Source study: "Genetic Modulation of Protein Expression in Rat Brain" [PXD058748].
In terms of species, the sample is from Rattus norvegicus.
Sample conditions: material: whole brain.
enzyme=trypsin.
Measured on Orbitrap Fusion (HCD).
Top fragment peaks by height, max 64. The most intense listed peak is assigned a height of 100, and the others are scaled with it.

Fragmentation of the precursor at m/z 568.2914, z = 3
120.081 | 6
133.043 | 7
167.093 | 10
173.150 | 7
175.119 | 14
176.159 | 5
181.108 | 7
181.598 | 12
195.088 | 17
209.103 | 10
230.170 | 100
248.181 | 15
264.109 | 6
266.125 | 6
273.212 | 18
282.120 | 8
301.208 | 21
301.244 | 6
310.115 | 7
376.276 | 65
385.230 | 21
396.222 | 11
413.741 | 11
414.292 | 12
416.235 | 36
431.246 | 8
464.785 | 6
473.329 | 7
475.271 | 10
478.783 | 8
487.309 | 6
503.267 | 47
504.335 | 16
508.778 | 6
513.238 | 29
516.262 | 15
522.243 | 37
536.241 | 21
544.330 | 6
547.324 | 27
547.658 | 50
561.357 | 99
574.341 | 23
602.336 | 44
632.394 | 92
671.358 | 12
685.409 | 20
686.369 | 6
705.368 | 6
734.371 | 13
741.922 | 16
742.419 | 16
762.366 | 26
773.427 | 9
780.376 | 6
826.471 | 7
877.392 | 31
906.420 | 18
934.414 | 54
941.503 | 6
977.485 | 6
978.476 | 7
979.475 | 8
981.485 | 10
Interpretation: (+229.16)-ADSVC(+57.02)DGHAGQK(+229.16)
Conf.: almost certain, 99%
Lower-ranked matches: -
Molecular formula: C64[13C]8H117N19[15N]2O24S | Share of listed intensity explained: 67% | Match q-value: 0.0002 | Observed mass: 1701.852 Da | Residues whose order the peaks leave open: none
What each peak is:
120.081 | 6 (unassigned)
133.043 | 7 (imm C(cam))
167.093 | 10 (internal GH-28)
173.150 | 7 (unassigned)
175.119 | 14 (unassigned)
176.159 | 5 (unassigned)
181.108 | 7 (internal HA-28)
181.598 | 12 (unassigned)
195.088 | 17 (internal GH)
209.103 | 10 (internal HA)
230.170 | 100 (whole tag)
248.181 | 15 (unassigned)
264.109 | 6 (unassigned)
266.125 | 6 (internal GHA)
273.212 | 18 (a(1))
282.120 | 8 (unassigned)
301.208 | 21 (b(1))
301.244 | 6 (unassigned)
310.115 | 7 (internal DGH)
376.276 | 65 (y(1))
385.230 | 21 (y(5)^2)
396.222 | 11 (unassigned)
413.741 | 11 (y(6)^2)
414.292 | 12 (unassigned)
416.235 | 36 (b(2))
431.246 | 8 (unassigned)
464.785 | 6 (unassigned)
473.329 | 7 (unassigned)
475.271 | 10 (a(3))
478.783 | 8 (unassigned)
487.309 | 6 (y(2)-17)
503.267 | 47 (b(3))
504.335 | 16 (y(2))
508.778 | 6 (unassigned)
513.238 | 29 (unassigned)
516.262 | 15 (unassigned)
522.243 | 37 (unassigned)
536.241 | 21 (b(8)^2)
544.330 | 6 (y(3)-17)
547.324 | 27 (unassigned)
547.658 | 50 (unassigned)
561.357 | 99 (y(3))
574.341 | 23 (a(4))
602.336 | 44 (b(4))
632.394 | 92 (y(4))
671.358 | 12 (unassigned)
685.409 | 20 (unassigned)
686.369 | 6 (unassigned)
705.368 | 6 (unassigned)
734.371 | 13 (a(5))
741.922 | 16 (unassigned)
742.419 | 16 (unassigned)
762.366 | 26 (b(5))
773.427 | 9 (unassigned)
780.376 | 6 (unassigned)
826.471 | 7 (y(6))
877.392 | 31 (b(6))
906.420 | 18 (a(7))
934.414 | 54 (b(7))
941.503 | 6 (y(7))
977.485 | 6 (unassigned)
978.476 | 7 (unassigned)
979.475 | 8 (unassigned)
981.485 | 10 (unassigned)